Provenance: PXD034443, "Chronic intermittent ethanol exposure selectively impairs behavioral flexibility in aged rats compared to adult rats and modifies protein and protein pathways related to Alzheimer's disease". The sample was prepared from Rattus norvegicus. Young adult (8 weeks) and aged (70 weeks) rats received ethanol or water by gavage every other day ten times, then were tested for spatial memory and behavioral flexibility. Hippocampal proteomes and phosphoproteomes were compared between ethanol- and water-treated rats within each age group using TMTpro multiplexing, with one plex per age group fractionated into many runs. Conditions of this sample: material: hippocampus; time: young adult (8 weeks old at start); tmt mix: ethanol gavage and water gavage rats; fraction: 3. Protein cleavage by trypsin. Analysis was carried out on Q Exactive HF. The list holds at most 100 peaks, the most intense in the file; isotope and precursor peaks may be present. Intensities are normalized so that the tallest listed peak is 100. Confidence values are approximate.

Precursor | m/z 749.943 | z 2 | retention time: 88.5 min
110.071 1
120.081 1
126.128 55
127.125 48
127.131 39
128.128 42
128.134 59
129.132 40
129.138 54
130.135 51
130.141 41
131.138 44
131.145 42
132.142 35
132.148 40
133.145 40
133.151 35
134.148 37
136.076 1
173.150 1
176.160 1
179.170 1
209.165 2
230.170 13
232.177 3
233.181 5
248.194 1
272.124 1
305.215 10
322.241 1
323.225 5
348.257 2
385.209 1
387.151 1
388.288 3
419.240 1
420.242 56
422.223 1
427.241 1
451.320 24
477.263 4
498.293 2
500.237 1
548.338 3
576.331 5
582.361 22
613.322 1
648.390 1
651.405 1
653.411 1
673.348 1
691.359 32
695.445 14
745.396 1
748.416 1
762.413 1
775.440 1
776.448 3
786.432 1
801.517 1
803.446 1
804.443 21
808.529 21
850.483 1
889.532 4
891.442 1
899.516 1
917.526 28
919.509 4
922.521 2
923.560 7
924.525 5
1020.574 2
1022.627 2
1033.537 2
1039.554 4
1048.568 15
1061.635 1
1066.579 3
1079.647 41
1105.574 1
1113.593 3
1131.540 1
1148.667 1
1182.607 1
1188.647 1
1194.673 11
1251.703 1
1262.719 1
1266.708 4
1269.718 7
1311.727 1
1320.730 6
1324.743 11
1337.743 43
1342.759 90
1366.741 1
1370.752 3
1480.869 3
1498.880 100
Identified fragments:
126.128: tag reporter
127.125: tag reporter
127.131: tag reporter
128.128: tag reporter
128.134: tag reporter
129.132: tag reporter
129.138: tag reporter
130.135: tag reporter
130.141: tag reporter
131.138: tag reporter
131.145: tag reporter
132.142: tag reporter
132.148: tag reporter
133.145: tag reporter
133.151: tag reporter
134.148: tag reporter
272.124: int GVD
305.215: tag ion
385.209: int GVDL
420.242: b_1+
451.320: y_1+
477.263: b_2+
548.338: a_3+
576.331: b_3+
582.361: y_2+
673.348: b_4-H2O+
691.359: b_4+
695.445: y_3+
776.448: a_5+
786.432: b_5-H2O+
804.443: b_5+
808.529: y_4+
889.532: a_6+
899.516: b_6-H2O+
917.526: b_6+
923.560: y_5+
1020.574: a_7+
1022.627: y_6+
1048.568: b_7+
1061.635: y_7-H2O+
1079.647: y_7+
1498.880: p+
Possible peptides:
* [TMTpro]-N[Deamidated]GVDLLMK[TMTpro] - 99%
Elemental formula: C54[13C]14H117N11[15N]4O19S; Share of listed intensity explained: 81%; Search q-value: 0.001